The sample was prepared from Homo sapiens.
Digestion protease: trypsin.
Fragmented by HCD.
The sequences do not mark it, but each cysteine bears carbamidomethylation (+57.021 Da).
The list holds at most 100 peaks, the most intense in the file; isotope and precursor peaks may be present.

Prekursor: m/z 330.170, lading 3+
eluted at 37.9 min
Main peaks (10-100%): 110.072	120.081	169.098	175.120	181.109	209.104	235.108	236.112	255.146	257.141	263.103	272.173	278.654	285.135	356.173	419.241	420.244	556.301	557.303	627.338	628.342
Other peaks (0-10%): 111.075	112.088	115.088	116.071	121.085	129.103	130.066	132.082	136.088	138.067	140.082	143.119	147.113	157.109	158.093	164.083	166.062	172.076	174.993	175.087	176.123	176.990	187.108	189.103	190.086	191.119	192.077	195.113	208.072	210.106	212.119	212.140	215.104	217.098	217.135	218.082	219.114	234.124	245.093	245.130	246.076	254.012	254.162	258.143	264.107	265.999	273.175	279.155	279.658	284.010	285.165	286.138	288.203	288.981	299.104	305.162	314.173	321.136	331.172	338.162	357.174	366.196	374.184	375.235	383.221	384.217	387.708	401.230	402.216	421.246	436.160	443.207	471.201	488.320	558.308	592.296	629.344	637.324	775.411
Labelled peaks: 110.072: immonium H, 111.075: immonium H 13C, 112.088: immonium R-NH3, 120.081: immonium F, 121.085: immonium F 13C, 157.109: y1-H2O, 158.093: y1-NH3, 175.120: y1, 176.123: y1 13C, 181.109: AH-CO internal, 187.108: a2, 191.119: FA-CO internal, 209.104: AH internal, 210.106: AH internal 13C, 215.104: b2, 217.135: FP-CO internal, 219.114: FA internal, 235.108: N[+0.9840]F-CO internal, 236.112: N[+0.9840]F-CO internal 13C, 245.130: FP internal, 254.162: y2-H2O, 255.146: y2-NH3, 257.141: HF-CO internal, 258.143: HF-CO internal 13C, 263.103: N[+0.9840]F internal, 264.107: N[+0.9840]F internal 13C, 272.173: y2, 273.175: y2 13C, 278.654: y4²⁺, 279.155: y4²⁺ 13C, 279.658: y4²⁺ 13C2, 285.135: HF internal, 286.138: HF internal 13C, 314.173: y5²⁺, 356.173: FAH internal, 357.174: FAH internal 13C, 387.708: y6²⁺, 401.230: y3-H2O, 402.216: y3-NH3, 419.241: y3, 420.244: y3 13C, 421.246: y3 13C2, 471.201: N[+0.9840]FAH internal, 556.301: y4, 557.303: y4 13C, 558.308: y4 13C2, 627.338: y5, 628.342: y5 13C, 629.344: y5 13C2
Hits:
#1 VN[+0.9840]FAHFPR | very likely
Chemical formula: C47H65N13O11
Calculated mass: 987.4927 Da
Bonds covered: 6 of 7
Taxon: Homo sapiens
Neutral mass: 987.488 Da
Order not shown by the fragments: V1-N2